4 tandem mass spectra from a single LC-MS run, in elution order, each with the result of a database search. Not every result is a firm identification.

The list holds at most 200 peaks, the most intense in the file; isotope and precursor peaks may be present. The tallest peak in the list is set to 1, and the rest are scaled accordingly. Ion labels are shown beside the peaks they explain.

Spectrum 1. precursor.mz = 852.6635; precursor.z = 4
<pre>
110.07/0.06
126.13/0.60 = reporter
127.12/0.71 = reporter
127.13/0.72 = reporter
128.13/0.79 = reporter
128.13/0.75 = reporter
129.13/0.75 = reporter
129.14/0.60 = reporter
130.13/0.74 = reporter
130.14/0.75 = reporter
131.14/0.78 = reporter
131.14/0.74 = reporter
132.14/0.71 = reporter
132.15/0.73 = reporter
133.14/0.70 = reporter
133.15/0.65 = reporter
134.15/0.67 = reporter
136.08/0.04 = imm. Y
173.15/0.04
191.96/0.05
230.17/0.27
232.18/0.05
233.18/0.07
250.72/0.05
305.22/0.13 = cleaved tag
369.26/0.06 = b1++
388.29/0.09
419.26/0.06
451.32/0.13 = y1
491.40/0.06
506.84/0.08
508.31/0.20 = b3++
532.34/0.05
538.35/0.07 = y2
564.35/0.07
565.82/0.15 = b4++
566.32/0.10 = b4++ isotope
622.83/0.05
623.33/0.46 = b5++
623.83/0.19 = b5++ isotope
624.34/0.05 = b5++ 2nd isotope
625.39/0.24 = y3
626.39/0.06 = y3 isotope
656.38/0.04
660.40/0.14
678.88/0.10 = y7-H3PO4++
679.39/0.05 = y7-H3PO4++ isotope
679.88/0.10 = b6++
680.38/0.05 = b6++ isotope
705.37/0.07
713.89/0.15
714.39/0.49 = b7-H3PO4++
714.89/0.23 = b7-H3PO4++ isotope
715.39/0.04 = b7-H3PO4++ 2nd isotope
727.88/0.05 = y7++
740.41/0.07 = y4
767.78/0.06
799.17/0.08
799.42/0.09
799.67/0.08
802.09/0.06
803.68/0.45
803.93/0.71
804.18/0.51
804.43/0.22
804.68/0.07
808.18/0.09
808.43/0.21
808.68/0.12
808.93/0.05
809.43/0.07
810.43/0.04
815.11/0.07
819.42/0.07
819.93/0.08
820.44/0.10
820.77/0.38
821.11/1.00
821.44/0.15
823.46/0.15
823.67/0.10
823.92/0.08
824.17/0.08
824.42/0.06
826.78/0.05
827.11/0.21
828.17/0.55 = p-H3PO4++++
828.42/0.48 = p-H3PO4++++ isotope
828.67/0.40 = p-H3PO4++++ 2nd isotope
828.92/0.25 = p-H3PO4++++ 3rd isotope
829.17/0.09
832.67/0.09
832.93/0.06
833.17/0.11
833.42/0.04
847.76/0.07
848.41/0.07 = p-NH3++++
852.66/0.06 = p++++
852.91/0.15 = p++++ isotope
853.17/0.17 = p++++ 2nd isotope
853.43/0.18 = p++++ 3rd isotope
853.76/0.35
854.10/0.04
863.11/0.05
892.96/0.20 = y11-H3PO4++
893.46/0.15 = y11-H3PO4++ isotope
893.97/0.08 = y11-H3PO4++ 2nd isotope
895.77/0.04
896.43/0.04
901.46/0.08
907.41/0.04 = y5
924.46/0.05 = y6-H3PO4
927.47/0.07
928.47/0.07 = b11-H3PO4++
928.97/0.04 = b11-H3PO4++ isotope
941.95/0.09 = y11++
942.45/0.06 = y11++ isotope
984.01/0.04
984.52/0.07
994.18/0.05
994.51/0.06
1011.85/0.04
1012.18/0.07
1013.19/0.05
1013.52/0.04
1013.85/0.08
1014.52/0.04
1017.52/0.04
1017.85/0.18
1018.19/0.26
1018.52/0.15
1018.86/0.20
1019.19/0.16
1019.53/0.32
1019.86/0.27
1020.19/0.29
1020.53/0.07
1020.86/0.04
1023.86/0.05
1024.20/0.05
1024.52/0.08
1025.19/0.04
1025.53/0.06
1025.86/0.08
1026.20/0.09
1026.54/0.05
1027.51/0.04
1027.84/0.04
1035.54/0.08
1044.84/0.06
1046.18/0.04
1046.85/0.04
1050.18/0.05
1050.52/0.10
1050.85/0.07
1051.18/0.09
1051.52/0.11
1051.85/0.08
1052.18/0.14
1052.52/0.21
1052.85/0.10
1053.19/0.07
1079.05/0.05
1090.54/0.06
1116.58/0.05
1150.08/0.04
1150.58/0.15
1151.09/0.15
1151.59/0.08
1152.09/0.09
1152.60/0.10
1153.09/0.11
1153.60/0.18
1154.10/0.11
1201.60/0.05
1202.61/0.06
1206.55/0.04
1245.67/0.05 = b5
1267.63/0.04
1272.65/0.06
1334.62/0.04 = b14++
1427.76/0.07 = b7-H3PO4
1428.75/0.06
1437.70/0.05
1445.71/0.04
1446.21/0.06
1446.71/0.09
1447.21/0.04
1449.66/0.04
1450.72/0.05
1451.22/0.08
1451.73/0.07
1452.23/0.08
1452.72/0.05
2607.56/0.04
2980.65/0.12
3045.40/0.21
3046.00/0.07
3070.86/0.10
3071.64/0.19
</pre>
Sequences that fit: {"[+304.2071]-K[+304.2071]YDDDIS[+79.9663]PSEDK[+304.2071]DS[+79.9663]DSSK[+304.2071]": "firm, 99%"}

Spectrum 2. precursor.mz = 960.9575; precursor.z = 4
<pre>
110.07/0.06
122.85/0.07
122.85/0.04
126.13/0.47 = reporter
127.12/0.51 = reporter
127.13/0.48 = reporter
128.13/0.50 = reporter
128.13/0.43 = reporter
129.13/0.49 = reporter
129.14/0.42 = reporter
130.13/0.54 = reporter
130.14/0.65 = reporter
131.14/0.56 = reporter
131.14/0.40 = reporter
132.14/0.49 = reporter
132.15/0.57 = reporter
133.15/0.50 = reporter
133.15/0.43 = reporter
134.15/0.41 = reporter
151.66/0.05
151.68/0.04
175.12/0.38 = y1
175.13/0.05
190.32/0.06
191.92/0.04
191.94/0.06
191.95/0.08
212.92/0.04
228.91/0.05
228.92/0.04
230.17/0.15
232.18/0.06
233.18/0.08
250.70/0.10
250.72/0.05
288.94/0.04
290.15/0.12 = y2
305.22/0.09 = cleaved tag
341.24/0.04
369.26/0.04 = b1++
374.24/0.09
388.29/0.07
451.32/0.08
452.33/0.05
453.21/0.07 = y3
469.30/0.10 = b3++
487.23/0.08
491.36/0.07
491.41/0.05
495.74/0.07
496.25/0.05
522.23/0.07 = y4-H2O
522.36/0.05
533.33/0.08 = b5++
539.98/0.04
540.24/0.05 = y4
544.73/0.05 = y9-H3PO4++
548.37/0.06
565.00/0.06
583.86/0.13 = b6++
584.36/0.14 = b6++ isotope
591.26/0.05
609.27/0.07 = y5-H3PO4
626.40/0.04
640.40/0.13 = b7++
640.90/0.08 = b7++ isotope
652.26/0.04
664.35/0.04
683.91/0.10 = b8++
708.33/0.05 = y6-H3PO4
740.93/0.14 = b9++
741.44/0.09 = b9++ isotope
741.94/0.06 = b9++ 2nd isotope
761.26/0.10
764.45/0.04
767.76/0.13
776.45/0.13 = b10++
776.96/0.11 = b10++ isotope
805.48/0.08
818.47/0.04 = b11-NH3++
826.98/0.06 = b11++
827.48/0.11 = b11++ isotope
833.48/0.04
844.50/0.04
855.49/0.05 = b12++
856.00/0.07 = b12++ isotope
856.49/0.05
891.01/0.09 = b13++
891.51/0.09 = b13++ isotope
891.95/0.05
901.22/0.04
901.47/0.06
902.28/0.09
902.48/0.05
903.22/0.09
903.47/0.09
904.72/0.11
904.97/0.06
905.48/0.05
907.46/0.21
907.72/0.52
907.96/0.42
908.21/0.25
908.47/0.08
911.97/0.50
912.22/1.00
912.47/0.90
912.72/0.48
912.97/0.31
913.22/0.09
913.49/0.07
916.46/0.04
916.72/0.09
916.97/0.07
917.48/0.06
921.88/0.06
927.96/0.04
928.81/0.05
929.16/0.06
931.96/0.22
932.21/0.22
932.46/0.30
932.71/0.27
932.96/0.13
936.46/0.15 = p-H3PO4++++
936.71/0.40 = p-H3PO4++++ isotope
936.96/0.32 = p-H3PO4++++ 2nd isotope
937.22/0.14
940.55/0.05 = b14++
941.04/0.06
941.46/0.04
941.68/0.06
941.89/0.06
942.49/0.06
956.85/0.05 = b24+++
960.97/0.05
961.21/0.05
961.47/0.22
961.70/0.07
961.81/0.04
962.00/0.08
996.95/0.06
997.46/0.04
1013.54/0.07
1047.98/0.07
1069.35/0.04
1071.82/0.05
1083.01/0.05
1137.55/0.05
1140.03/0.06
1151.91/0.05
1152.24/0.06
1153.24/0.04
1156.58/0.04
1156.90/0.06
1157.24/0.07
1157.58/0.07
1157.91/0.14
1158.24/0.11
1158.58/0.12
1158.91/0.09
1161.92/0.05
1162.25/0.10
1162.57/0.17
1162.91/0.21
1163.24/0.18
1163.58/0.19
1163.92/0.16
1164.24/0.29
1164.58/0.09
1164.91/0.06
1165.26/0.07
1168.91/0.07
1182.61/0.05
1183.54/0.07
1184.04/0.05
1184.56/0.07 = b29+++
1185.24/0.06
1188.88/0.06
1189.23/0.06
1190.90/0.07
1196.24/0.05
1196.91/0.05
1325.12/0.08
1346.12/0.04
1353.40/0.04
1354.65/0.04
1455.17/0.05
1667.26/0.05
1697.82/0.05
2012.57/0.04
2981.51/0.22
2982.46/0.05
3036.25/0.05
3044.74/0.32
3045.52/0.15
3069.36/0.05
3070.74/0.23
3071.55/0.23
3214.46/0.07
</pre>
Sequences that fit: {"[+304.2071]-K[+304.2071]AEGATLSNATGAVESTSQAGDRGS[+79.9663]VS[+79.9663]SYDR": "tentative, 50%", "[+304.2071]-K[+304.2071]AEGATLSNATGAVESTSQAGDRGS[+79.9663]VSS[+79.9663]YDR": "speculative, 15%", "[+304.2071]-K[+304.2071]AEGATLSNATGAVESTS[+79.9663]QAGDRGSVS[+79.9663]SYDR": "speculative, 10%", "[+304.2071]-K[+304.2071]AEGATLSNATGAVES[+79.9663]TSQAGDRGSVS[+79.9663]SYDR": "speculative, 10%"}

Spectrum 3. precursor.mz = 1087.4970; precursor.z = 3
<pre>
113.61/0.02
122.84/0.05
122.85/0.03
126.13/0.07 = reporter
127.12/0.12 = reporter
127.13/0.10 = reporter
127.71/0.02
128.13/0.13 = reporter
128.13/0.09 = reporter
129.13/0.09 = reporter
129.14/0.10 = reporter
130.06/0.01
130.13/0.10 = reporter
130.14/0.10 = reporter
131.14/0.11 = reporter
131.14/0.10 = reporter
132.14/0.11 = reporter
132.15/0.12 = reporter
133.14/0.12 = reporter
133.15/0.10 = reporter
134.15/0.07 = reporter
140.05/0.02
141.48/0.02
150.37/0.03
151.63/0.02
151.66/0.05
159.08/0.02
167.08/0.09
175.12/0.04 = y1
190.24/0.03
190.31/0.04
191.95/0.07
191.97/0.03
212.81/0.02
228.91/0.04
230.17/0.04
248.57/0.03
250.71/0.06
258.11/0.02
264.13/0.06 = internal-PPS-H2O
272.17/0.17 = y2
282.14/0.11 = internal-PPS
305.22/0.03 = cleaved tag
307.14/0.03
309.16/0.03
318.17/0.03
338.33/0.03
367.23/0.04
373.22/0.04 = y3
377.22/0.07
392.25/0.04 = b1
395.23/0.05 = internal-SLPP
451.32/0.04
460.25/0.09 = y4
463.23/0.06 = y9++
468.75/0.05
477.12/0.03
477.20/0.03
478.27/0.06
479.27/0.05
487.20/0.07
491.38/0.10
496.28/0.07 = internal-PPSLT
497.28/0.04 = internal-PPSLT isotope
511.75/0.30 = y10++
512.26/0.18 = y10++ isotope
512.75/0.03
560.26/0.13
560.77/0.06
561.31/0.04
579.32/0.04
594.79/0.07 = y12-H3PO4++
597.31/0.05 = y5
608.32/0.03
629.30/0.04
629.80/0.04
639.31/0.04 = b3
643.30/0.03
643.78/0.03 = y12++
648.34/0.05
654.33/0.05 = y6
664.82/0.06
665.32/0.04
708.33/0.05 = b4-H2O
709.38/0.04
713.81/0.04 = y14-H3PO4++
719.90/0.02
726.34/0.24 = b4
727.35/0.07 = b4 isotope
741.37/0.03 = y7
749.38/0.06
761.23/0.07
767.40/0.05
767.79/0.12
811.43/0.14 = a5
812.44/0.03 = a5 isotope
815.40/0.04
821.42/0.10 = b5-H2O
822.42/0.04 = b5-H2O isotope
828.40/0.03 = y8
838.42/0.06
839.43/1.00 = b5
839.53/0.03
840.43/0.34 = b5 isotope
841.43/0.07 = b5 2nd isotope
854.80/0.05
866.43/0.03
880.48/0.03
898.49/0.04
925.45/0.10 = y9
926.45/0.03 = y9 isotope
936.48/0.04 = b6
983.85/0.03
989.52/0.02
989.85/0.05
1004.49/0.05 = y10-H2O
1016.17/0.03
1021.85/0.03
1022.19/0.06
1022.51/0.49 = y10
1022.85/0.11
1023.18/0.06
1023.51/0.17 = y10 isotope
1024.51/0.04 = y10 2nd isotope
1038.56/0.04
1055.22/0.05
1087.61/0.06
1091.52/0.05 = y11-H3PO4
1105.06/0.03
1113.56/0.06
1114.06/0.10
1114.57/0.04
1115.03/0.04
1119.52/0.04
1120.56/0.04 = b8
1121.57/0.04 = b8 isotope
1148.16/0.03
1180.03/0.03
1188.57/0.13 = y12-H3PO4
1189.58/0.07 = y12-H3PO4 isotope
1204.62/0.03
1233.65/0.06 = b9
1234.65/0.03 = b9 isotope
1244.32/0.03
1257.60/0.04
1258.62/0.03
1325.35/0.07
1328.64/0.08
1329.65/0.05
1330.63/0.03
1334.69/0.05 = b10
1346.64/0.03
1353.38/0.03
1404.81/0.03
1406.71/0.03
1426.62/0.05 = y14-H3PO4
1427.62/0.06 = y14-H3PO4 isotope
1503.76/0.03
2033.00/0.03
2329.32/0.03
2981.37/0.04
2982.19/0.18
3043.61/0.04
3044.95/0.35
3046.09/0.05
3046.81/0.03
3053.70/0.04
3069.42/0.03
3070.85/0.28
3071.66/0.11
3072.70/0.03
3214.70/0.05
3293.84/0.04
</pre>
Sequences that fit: {"[+304.2071]-SSC[+57.0215]SLPPSLTTSTLAS[+79.9663]PS[+79.9663]PPSSGHSTPR": "good, 95%"}

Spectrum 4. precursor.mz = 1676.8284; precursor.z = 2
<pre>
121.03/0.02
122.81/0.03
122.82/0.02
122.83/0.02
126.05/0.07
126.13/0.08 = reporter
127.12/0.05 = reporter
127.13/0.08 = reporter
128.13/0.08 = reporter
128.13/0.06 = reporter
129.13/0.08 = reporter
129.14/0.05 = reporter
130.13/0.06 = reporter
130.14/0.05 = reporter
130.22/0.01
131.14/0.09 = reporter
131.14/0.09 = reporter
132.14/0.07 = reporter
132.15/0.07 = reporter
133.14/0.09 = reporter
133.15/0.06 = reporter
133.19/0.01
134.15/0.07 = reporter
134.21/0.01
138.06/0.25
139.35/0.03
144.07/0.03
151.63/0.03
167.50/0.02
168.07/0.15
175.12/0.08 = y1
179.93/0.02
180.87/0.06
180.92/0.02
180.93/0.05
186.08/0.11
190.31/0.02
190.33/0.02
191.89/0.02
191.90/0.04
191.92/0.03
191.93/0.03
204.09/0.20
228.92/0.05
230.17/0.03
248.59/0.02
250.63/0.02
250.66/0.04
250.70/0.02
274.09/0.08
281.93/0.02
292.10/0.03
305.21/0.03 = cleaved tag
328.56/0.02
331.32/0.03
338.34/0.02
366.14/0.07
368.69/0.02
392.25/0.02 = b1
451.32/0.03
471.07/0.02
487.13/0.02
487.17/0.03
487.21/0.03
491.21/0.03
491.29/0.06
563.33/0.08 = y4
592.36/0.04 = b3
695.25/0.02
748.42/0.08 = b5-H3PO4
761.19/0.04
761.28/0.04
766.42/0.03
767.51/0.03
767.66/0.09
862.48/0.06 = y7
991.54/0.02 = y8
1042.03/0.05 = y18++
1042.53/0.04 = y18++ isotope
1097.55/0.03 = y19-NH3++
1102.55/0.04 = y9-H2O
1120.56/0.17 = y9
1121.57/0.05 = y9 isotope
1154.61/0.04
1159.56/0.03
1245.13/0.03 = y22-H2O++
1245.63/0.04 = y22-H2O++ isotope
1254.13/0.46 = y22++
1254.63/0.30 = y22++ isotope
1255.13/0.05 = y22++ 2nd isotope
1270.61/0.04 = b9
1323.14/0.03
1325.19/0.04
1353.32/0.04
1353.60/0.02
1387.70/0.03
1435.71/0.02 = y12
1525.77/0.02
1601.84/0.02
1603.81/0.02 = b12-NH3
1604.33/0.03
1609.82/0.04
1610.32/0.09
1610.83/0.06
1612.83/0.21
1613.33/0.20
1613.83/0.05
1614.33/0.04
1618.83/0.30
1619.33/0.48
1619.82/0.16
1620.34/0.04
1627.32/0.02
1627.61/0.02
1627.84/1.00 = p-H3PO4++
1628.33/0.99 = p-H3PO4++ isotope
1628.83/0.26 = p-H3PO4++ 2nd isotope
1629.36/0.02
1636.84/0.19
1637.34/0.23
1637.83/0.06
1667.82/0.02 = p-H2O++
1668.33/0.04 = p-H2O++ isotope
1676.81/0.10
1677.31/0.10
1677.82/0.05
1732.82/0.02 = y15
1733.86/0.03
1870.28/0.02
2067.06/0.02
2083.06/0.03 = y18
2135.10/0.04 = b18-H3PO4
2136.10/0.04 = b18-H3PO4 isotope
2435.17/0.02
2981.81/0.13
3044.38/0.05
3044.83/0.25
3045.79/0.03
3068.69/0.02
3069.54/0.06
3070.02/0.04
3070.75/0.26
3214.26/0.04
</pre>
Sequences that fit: {"[+304.2071]-SLSSS[+79.9663]PQAQPPRPAELSDEEVAELFQR": "good, 85%"}

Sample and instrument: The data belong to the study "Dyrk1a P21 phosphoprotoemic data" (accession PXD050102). The specimen is from Mus musculus. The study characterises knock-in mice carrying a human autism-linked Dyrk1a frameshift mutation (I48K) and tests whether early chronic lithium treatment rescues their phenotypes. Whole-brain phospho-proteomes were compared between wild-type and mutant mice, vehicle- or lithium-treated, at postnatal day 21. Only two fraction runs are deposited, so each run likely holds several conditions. Whole brains snap-frozen, trypsin-digested, fractionated by solid-phase extraction; phosphopeptides enriched by site-specific antibody immunoaffinity (protein A beads); LC-MS/MS on Orbitrap Fusion. Recorded for this sample: material: whole brain; time: postnatal day 21; extract: phosphopeptide immunoaffinity enrichment. Digested with trypsin. Instrument: Orbitrap Fusion; fragmentation: HCD.